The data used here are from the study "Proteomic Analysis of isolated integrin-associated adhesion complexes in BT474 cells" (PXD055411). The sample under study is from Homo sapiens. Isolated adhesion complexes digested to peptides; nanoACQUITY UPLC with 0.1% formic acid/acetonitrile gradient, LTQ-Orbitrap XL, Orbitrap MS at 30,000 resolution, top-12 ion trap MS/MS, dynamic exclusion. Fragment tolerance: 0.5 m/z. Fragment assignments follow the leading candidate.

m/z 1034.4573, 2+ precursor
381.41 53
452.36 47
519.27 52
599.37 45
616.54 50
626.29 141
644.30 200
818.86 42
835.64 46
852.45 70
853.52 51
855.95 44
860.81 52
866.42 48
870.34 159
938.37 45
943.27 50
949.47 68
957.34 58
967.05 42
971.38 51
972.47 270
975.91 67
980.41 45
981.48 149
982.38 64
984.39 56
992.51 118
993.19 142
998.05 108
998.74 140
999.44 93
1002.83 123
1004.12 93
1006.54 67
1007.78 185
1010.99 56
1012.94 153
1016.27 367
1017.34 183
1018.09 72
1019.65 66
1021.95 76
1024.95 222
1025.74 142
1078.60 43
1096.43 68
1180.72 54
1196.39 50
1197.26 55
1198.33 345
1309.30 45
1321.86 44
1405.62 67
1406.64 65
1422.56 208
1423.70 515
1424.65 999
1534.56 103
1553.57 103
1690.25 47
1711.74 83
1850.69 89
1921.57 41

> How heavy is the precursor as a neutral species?
2066.900 Da, obtained as 2 × (m/z − 1.00728).

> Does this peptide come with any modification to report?
Yes. To report: oxidation on P12.

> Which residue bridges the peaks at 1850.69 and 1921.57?
The gap equals 70.88 and corresponds to alanine (A), which has a residue mass of 71.04.

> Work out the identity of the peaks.
381.41	y3
972.47	y8
1198.33	y10
1424.65	y12
1553.57	y13
1711.74	y15
644.30	b7
870.34	b9
1096.43	b11
1850.69	b17
1921.57	b18
975.91	y18-H2O++
626.29	b7-H2O
852.45	b9-H2O
1078.60	b11-H2O

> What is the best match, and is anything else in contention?
VAGESAEPEPEP[+15.9949]EADYYAK
Chance of being right: 0.99

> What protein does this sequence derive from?
Transforming growth factor beta-1 proprotein (TGFB1, P01137), residues 88 to 106.

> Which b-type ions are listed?
b7, b9, b11, b17 and b18.

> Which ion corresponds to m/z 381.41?
Ion: y3. m/z: 381.41. Corresponds to the last 3 residues (YAK), charge 1+.

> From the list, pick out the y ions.
y3, y8, y10, y12, y13 and y15.